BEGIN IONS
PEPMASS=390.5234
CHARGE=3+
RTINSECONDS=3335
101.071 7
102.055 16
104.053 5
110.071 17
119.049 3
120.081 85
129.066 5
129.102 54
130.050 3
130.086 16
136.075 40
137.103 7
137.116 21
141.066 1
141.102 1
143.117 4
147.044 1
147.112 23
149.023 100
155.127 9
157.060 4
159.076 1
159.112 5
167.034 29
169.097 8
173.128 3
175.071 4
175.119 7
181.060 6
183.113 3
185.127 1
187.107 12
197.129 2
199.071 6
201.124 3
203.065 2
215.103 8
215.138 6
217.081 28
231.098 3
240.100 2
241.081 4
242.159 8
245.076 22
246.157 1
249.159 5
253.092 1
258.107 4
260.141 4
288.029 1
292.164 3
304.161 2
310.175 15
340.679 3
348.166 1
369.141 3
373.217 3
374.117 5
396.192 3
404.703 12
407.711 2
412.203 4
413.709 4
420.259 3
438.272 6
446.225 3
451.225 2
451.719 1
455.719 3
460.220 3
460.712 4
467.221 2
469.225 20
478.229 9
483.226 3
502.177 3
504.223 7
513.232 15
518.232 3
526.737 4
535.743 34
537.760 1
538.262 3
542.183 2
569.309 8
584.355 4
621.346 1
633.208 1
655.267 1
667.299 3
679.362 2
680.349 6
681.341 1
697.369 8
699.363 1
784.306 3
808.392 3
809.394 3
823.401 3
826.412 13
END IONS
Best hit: VDEEQMKYK
Confidence: very strong, 99%
Also possible: none
Modifications: none
Mass error: +4.2 ppm
Explained intensity: 38%
Bonds covered: 8 of 8
Species: Homo sapiens
Measured neutral mass: 1168.548 Da
Annotated peaks: 101.071 (imm(Q)) | 102.055 (imm(E)) | 104.053 (imm(M)) | 129.102 (y1-H2O) | 130.086 (y1-NH3) | 136.075 (imm(Y)) | 147.112 (y1) | 187.107 (a2) | 215.103 (b2) | 292.164 (y2-H2O) | 310.175 (y2) | 374.117 (DEE internal) | 404.703 (y6-H2O^2) | 413.709 (y6^2) | 420.259 (y3-H2O) | 438.272 (y3) | 469.225 (y7-H2O^2) | 478.229 (y7^2) | 502.177 (DEEQ internal) | 526.737 (y8-H2O^2) | 535.743 (y8^2) | 569.309 (y4) | 697.369 (y5) | 826.412 (y6)

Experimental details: The sample was taken from Homo sapiens. Conditions of this sample: material: prostate tissue (FFPE radical prostatectomy); extract: whole cell protein extract, SAX fractionated; method: Super-SILAC spike-in reference, Q Exactive. Protease for the digest: trypsin. Peptides were fragmented with HCD.